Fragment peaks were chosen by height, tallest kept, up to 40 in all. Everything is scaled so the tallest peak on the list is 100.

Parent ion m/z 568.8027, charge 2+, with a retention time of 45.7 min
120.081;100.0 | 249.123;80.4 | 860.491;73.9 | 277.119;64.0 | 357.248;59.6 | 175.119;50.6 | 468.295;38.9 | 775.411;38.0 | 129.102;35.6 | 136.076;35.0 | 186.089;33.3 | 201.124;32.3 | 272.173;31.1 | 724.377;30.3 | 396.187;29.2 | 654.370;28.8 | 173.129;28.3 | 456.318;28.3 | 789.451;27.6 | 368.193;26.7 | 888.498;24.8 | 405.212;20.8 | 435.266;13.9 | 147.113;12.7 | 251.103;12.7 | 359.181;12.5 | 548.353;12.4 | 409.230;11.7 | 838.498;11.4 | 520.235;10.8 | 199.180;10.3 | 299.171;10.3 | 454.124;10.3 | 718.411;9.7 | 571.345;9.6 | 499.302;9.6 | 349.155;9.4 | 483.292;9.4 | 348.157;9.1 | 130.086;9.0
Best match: FEAAFDVPLK, confident
Precursor mass error: -0.5 ppm; Backbone bonds with an ion: 7 of 9; Protein match: Biotinidase (BTD, P43251); Location: 217-226; Organism: Homo sapiens; Neutral mass: 1135.591 Da
Assigned peaks: 120.081 (imm. F), 249.123 (a2), 860.491 (y8), 277.119 (b2), 357.248 (y3), 129.102 (y1-18), 456.318 (y4), 789.451 (y7), 147.113 (y1), 718.411 (y6), 571.345 (y5), 348.157 (b3), 130.086 (y1-17)

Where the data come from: This sample is of Homo sapiens origin. Fragmentation = HCD.